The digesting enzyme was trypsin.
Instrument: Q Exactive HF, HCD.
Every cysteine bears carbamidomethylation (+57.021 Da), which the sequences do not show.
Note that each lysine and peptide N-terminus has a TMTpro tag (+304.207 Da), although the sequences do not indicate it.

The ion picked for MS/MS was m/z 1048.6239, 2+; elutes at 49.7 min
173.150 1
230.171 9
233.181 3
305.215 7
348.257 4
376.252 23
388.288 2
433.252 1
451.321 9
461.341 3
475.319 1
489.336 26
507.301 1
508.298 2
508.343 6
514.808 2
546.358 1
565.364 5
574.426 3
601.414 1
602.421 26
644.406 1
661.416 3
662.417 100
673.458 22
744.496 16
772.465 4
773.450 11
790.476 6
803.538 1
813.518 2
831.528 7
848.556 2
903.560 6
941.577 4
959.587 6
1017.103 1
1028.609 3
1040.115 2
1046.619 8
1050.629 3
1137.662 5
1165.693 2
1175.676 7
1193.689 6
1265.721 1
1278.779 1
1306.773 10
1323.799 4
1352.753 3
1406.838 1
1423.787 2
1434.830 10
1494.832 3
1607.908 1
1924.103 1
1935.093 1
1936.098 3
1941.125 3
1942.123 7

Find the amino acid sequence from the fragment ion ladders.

A precursor at m/z 1048.6239 with charge 2+ means a neutral mass of 2095.233 Da.

y ions read from the C-terminal end; the starting point is water plus a proton (19.018):
y1 451.321: +432.303 = K(+304.21)
y2 508.343: +57.022 = G
y3 565.364: +57.021 = G
y4 662.417: +97.053 = P
y5 790.476: +128.059 = Q
y6 903.560: +113.084 = L/I
y7 1050.629: +147.069 = F
y8 1137.662: +87.033 = S
y9 1265.721: +128.059 = Q
y10 1352.753: +87.032 = S
y11 1423.787: +71.034 = A
y12 1494.832: +71.045 = A
y13 1607.908: +113.076 = L/I
Subtracting the last y ion from MH+: 488.33 = possibly A + L/I, after taking off the terminal +304.21

b ladder (N-terminus first), start = proton (1.007):
b1 376.252: +375.245 = A with the terminal +304.21
b2 489.336: +113.084 = L/I
b3 602.421: +113.085 = L/I
b4 673.458: +71.037 = A
b5 744.496: +71.038 = A
b6 831.528: +87.032 = S
b7 959.587: +128.059 = Q
b8 1046.619: +87.032 = S
b9 1193.689: +147.070 = F
b10 1306.773: +113.084 = L/I
b11 1434.830: +128.057 = Q

ALIAASQSFLQPGGK is the matched peptide, and its calculated mass is 2095.229 Da. Caveat: nothing in these steps tells L from I.

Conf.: 99%
Interpreted peaks: 305.215 intact tag | 348.257 a1 | 376.252 b1 | 451.321 y1 | 461.341 a2 | 489.336 b2 | 508.343 y2 | 565.364 y3 | 574.426 a3 | 602.421 b3 | 644.406 y4-H2O | 662.417 y4 | 673.458 b4 | 744.496 b5 | 773.450 y5-NH3 | 790.476 y5 | 803.538 a6 | 813.518 b6-H2O | 831.528 b6 | 903.560 y6 | 941.577 b7-H2O | 959.587 b7 | 1028.609 b8-H2O | 1040.115 prec-NH3++ | 1046.619 b8 | 1050.629 y7 | 1137.662 y8 | 1165.693 a9 | 1175.676 b9-H2O | 1193.689 b9 | 1265.721 y9 | 1278.779 a10 | 1306.773 b10 | 1352.753 y10 | 1406.838 a11 | 1423.787 y11 | 1434.830 b11 | 1494.832 y12 | 1607.908 y13